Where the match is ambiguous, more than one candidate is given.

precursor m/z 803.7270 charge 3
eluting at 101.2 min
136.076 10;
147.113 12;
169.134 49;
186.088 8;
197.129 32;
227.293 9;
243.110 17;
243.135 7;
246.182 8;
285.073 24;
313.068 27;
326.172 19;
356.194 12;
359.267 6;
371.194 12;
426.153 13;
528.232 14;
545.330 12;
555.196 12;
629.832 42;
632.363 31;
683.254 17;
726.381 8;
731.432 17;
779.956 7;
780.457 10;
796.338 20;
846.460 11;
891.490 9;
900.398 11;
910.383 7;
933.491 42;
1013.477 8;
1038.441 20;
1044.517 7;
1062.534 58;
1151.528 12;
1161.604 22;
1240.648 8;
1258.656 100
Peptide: C[+45.9877]YIEQLGGQIPVESDVSGEIVK
Match probability: 99%
Modifications: methylthio (MMTS) blocking on C1
Formula: C104H169N25O36S2
Mass error: -0.5 ppm
Share of listed intensity explained: 92%
Backbone bonds with an ion: 18 of 21
Observed mass: 2408.159 Da
Identified fragments:
136.076 10 = immonium Y;
147.113 12 = y1;
169.134 49 = int PV-CO;
186.088 8 = int GQ;
197.129 32 = int PV;
227.293 9 = ?;
243.110 17 = int GGQ;
243.135 7 = int IE;
246.182 8 = y2;
285.073 24 = a2;
313.068 27 = b2;
326.172 19 = int PVE;
356.194 12 = int QLGG;
359.267 6 = y3;
371.194 12 = int IEQ;
426.153 13 = b3;
528.232 14 = int PVESD;
545.330 12 = y5;
555.196 12 = b4;
629.832 42 = y12(2+);
632.363 31 = y6;
683.254 17 = b5;
726.381 8 = ?;
731.432 17 = y7;
779.956 7 = ?;
780.457 10 = ?;
796.338 20 = b6;
846.460 11 = y8;
891.490 9 = ?;
900.398 11 = ?;
910.383 7 = b8;
933.491 42 = y9;
1013.477 8 = ?;
1038.441 20 = b9;
1044.517 7 = y10-H2O;
1062.534 58 = y10;
1151.528 12 = b10;
1161.604 22 = y11;
1240.648 8 = y12-H2O;
1258.656 100 = y12

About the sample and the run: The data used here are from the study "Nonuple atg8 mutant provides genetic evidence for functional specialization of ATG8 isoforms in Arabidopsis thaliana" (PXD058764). The sample was taken from Arabidopsis thaliana. Sample details: strain: Col-0; material: seedlings, 7-day-old; extract: streptavidin pull-down of biotinylated proteins, on-bead trypsin digest. The sample was digested using trypsin. Instrument = Orbitrap Exploris 480; fragmentation = HCD.